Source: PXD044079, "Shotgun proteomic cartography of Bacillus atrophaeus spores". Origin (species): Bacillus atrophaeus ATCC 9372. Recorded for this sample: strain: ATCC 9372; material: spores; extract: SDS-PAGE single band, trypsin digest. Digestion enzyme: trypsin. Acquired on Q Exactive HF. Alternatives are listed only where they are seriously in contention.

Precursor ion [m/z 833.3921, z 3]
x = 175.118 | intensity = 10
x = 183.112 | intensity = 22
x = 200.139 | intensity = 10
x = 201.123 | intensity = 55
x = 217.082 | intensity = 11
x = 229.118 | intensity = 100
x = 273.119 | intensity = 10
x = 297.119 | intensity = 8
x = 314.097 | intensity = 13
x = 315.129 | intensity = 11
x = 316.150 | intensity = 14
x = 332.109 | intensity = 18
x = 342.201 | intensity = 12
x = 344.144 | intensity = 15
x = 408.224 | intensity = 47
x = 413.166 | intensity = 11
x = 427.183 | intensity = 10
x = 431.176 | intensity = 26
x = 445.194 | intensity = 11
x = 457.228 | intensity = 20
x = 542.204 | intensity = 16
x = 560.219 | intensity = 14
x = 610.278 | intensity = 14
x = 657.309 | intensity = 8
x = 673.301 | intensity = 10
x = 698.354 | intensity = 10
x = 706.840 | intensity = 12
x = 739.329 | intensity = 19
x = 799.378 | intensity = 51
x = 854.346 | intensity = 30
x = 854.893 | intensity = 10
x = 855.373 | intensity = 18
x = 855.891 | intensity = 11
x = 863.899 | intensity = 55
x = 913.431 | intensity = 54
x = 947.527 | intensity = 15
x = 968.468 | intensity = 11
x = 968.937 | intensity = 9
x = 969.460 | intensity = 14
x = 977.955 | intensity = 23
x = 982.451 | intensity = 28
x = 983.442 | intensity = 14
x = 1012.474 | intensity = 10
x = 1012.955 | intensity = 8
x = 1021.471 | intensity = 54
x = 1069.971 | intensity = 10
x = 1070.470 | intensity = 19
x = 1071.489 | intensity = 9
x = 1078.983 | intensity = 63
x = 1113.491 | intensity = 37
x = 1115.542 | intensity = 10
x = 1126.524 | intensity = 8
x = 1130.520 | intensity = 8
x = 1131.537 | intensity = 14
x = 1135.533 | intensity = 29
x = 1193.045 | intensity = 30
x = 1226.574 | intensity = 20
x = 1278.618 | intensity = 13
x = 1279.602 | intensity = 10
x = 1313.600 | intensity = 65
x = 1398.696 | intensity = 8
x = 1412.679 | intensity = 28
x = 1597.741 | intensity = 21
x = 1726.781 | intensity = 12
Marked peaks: 201.123: a2, 217.082: internal SE, 229.118: b2, 297.119: internal EGQ-H2O, 314.097: internal DSE-H2O, 315.129: internal EGQ, 316.150: internal IDS, 332.109: internal DSE, 342.201: b3, 344.144: internal DID, 408.224: y4, 431.176: internal DIDS, 445.194: internal IDSE, 457.228: b4, 610.278: y6, 657.309: y12++, 673.301: b6, 706.840: y13++, 739.329: y7, 799.378: y15++, 854.346: y8, 854.893: y16-H2O++, 855.373: y16-NH3++, 863.899: y16++, 913.431: y17++, 968.937: y18-H2O++, 969.460: y18-NH3++, 977.955: y18++, 982.451: y9, 1012.474: y19-H2O++, 1012.955: y19-NH3++, 1021.471: y19++, 1069.971: y20-H2O++, 1070.470: y20-NH3++, 1078.983: y20++, 1113.491: y10, 1126.524: y21-H2O++, 1135.533: y21++, 1193.045: y22++, 1226.574: y11, 1313.600: y12, 1412.679: y13, 1597.741: y15, 1726.781: y16
ID: IDIDSEVEGQVSLMKDESDGGFK [99%]
Elemental formula: C105H168N26O42S; Precursor error: +0.6 ppm; Bond coverage: 17 of 22; Protein match: Organic hydroperoxide resistance reductase B (BATR1942_04270, A0ABM5LV27); Location: 70-92; Order not fixed by the main ion series: G9-Q10, S18-D19, G20-K23